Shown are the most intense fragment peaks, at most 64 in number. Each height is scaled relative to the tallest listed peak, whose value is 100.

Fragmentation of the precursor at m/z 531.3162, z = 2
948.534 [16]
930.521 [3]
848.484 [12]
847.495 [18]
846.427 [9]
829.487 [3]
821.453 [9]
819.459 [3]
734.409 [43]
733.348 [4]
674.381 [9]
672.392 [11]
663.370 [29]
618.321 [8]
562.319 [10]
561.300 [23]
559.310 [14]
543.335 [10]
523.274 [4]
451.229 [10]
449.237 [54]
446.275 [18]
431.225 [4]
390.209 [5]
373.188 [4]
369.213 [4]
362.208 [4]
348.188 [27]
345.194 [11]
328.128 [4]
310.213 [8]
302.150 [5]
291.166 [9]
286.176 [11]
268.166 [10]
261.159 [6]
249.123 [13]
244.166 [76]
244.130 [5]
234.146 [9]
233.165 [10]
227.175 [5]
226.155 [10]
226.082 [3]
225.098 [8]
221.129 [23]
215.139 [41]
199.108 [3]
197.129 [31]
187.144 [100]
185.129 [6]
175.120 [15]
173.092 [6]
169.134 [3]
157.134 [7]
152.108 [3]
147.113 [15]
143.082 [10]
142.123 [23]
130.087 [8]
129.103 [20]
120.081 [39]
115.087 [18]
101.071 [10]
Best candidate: ITLATITGGSK
P(correct): 0.99
Modified residues: none | Chemical formula: C46H84N12O16 | Cleavages seen: 10 of 10 | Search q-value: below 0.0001 | Order not shown by the fragments: none
Ions assigned: 147.113 -> y1, 234.146 -> y2, 291.166 -> y3, 348.188 -> y4, 449.237 -> y5, 562.319 -> y6, 663.370 -> y7, 734.409 -> y8, 847.495 -> y9, 948.534 -> y10, 215.139 -> b2, 129.103 -> y1-H2O, 130.087 -> y1-NH3, 431.225 -> y5-H2O, 829.487 -> y9-H2O, 930.521 -> y10-H2O, 197.129 -> b2-H2O, 310.213 -> b3-H2O, 187.144 -> a2, 157.134 -> int(LA-CO), 173.092 -> int(AT), 185.129 -> int(LA), 268.166 -> int(TLA-H2O), 286.176 -> int(TLA)
Probable second peptide in the scan: AATFILSDPK [z=2] - 143.082 -> b2, 244.130 -> b3, 244.166 -> y2, 559.310 -> y5, 672.392 -> y6, 819.459 -> y7

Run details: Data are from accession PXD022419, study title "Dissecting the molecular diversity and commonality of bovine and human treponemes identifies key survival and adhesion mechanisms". The sample: material: cell pellet. The sample was digested using trypsin. The instrument was Q Exactive.